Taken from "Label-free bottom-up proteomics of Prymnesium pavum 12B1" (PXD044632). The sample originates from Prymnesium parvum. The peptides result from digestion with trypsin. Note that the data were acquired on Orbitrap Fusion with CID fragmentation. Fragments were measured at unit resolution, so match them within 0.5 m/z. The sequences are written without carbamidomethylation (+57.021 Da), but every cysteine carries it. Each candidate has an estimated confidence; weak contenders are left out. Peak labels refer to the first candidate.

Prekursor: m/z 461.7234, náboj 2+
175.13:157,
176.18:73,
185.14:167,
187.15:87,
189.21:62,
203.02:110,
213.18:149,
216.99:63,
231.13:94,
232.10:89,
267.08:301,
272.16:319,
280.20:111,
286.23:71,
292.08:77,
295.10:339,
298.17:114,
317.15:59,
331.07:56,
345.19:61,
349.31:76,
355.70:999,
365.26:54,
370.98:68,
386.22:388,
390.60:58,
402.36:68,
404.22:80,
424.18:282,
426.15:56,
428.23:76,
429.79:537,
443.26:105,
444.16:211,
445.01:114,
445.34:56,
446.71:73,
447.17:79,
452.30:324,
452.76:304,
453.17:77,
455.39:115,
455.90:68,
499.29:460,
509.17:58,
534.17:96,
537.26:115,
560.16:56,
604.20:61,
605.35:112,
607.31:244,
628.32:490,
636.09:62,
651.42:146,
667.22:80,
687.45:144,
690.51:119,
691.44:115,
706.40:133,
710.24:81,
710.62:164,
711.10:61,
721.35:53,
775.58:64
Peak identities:
y1 +R: 175.13
y2 +P: 272.16
y3 +N: 386.22
y4 +I: 499.29
y5 +E: 628.32
b2 +M[Oxidation]F: 295.10
b3 +E: 424.18
b4 +I: 537.26
b5 +N: 651.42
a2: 267.08
prec-H2O++: 452.76
Sequence: M[Oxidation]FEINPR
Assignment confidence: 0.99
Modifications: oxidation on M1
Elemental formula: C40H63N11O12S
Precursor mass error: -6.1 ppm
Cleavages seen: 5 of 6
From protein: Histidine kinase/HSP90-like ATPase domain-containing protein (AB1Y20_016656, A0AB34ICA3)
Location: 688-694
Protein's organism: Prymnesium parvum
Residues the ladder does not order: M1-F2